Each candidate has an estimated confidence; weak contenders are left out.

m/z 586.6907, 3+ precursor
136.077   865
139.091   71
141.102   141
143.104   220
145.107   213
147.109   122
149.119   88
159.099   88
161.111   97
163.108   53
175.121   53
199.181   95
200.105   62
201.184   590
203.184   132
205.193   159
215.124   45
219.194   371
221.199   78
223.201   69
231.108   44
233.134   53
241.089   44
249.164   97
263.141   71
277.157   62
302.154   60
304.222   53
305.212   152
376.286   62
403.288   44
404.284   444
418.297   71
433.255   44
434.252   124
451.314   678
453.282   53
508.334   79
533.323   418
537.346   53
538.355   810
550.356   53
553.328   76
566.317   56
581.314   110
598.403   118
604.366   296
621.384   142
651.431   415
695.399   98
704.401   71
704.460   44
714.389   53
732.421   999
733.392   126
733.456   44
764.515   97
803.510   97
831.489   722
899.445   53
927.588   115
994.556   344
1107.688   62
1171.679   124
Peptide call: [iTRAQ8plex]-VEAQVYILSK[iTRAQ8plex] (99%)
Modified residues: an iTRAQ 8-plex tag on the N-terminus and an iTRAQ 8-plex tag on K10 | Theoretical neutral mass: 1757.0548 Da | Mass error: -2.6 ppm | From protein: Elongation factor Tu, mitochondrial (TUFM, P49411) | Location: 355-364
Peak annotations: b4 = 732.421 | imm Y = 136.077 | y2 = 538.355 | b5 = 831.489 | y1 = 451.314 | b1 = 404.284 | b2 = 533.323 | y3 = 651.431 | b6 = 994.556 | b3 = 604.366 | tag ion = 305.212 | y5 = 927.588 | y4 = 764.515 | internal VY = 263.141 | a1 = 376.286 | internal AQ = 200.105 | internal YI = 277.157

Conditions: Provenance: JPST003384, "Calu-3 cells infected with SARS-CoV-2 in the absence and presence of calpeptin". The sample was sourced from Homo sapiens. Experimental condition: strain: Calu-3; material: cells. Enzyme used for proteolysis: trypsin. Instrument | TripleTOF 5600.